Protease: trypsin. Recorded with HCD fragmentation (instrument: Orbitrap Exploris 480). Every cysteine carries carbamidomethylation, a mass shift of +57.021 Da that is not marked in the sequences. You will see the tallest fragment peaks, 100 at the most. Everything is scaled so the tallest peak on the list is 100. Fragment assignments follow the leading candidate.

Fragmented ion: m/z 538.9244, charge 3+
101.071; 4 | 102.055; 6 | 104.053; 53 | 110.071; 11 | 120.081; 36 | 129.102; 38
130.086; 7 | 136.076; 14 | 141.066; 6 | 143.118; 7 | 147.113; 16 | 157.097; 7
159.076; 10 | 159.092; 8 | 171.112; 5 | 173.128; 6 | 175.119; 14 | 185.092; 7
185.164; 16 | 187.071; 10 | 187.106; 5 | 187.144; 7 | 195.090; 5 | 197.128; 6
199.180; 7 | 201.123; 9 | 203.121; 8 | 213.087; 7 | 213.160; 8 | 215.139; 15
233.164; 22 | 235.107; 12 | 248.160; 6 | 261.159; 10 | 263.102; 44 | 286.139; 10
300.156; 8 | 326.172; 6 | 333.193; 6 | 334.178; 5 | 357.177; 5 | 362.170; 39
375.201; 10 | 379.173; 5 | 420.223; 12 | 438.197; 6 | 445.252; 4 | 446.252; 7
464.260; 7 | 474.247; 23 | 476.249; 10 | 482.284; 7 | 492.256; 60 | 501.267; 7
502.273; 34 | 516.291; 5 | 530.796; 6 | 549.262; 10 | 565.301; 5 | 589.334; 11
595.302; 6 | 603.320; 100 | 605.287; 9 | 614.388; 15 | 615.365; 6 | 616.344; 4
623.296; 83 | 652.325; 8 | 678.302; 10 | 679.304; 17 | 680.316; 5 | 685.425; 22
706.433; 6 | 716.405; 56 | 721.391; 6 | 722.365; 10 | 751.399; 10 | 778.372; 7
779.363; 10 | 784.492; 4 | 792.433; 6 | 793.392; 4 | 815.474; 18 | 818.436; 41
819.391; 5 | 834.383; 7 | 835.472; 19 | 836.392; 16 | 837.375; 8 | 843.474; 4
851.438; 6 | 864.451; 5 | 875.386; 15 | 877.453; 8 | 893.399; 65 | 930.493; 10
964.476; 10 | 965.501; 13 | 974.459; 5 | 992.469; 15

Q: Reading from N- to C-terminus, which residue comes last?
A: That is lysine (K).

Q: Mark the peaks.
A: 102.055 [imm(E)], 104.053 [imm(M)], 110.071 [imm(H)], 129.102 [y1-H2O], 130.086 [y1-NH3], 147.113 [y1], 159.092 [imm(W)], 195.090 [b2], 333.193 [y2], 379.173 [b4], 420.223 [y3], 438.197 [y8-H2O(2+)], 464.260 [a5], 474.247 [b5-H2O], 492.256 [b5], 549.262 [y4], 595.302 [a6], 605.287 [b6-H2O], 623.296 [b6], 678.302 [y5], 722.365 [b7], 779.363 [y6], 875.386 [y8-H2O], 893.399 [y8], 974.459 [y9-H2O], 992.469 [y9]

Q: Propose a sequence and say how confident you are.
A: HGPSIMVGGTEESWK [0.99]
Likely interfering peptide: FDVITGAQAR (2+), giving 175.119 [y1], 263.102 [b2], 362.170 [b3], 445.252 [y4], 502.273 [y5], 603.320 [y6], 716.405 [y7], 815.474 [y8]